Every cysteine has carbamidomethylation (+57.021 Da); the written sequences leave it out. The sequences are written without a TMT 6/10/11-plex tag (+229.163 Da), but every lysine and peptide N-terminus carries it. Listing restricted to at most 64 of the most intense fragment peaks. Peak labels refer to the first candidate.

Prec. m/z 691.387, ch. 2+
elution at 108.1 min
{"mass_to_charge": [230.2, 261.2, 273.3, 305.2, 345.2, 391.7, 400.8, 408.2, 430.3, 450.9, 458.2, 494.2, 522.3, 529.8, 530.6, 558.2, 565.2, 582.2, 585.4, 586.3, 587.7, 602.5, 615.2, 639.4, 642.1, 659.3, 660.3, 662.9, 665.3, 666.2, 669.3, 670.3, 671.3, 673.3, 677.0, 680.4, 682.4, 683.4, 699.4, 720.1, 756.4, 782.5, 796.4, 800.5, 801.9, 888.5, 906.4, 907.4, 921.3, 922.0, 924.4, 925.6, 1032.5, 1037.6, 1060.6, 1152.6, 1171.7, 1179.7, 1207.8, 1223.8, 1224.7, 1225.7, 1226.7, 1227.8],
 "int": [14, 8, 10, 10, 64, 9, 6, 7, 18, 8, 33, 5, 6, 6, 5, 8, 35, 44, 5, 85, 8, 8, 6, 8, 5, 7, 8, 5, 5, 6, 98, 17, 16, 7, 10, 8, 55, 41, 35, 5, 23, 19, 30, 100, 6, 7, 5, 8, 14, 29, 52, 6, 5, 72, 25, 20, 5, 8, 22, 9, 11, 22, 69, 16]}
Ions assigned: 800.5 is b5, 586.3 is b3, 1037.6 is y8, 345.2 is b1, 682.4 is precursor-H2O(2+), 924.4 is y7, 582.2 is y4, 699.4 is b4, 458.2 is b2, 796.4 is y6, 1060.6 is b7, 1207.8 is b8, 782.5 is b5-H2O, 430.3 is a2, 305.2 is y2-NH3, 907.4 is y7-NH3, 558.2 is a3, 1179.7 is a8, 666.2 is y5-NH3, 925.6 is y7 13C, 665.3 is y5-H2O, 1032.5 is a7, 906.4 is y7-H2O
Match: DIQITPYFR [0.99]
Chemical formula: C62[13C]4H101N14[15N]O17
Protein match: Auxin transport protein BIG (PAPYR_8637, A0ABQ8UET3)
Protein's organism: Paratrimastix pyriformis
Precursor neutral mass: 1380.759 Da
Order not fixed by the main ion series: P6-Y7

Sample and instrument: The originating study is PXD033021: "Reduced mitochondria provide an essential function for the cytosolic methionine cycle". The sample derives from Paratrimastix pyriformis. Sample conditions: material: cells; tmt channels: differential centrifugation subcellular fractions (LOPIT). Protein digestion was performed with trypsin. Fragment spectra were generated by CID and measured on Orbitrap Fusion. Expect fragment mass errors of up to 0.5 m/z.